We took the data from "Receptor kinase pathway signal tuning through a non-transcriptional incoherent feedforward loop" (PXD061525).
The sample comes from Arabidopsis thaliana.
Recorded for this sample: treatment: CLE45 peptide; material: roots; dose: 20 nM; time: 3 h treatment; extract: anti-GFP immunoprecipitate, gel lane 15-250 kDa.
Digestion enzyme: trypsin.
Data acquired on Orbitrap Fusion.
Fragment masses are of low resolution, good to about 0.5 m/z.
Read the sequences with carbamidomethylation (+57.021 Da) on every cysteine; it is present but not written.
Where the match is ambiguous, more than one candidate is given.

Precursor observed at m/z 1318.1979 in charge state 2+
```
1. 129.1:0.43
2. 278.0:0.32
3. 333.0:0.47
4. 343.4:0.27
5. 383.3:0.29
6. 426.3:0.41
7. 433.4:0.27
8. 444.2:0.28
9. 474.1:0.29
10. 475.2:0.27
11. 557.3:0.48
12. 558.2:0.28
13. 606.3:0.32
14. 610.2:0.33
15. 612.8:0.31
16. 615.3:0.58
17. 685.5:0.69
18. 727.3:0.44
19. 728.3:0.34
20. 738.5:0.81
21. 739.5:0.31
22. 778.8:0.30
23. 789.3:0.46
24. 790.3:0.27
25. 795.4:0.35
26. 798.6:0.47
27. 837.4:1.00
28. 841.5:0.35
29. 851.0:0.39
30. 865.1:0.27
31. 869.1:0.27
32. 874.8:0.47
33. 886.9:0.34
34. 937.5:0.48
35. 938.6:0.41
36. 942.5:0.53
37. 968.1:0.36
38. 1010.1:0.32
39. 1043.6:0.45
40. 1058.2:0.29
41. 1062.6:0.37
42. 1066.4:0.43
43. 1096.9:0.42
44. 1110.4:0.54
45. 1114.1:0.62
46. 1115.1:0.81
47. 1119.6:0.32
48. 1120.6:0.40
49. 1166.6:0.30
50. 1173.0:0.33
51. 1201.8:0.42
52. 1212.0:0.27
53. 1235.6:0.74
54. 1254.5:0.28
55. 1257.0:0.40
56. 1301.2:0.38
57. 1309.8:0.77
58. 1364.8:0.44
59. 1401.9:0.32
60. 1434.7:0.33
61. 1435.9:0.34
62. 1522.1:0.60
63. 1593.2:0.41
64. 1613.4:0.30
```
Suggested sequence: KLAISTALSSAASAEGGAIVVEEFGEK, 0.90
Chemical formula: C115H191N29O41 | Theoretical neutral mass: 2634.3752 Da | Intensity explained: 28% | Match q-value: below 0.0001 | Measured neutral mass: 2634.381 Da | Residues whose order the peaks leave open: L2-I4, S5-A7, S9-A11, A14-E15, A18-V20, E22-F24, G25-K27
Interpreted peaks:
333.0	y3
738.5	y6
837.4	y7
1120.6	y10
1434.7	y14
1522.1	y15
1254.5	y26++
426.3	b4
685.5	b7
798.6	b8
1043.6	b11
1201.8	b13
1401.9	b15
129.1	y1-H2O
739.5	y6 isotope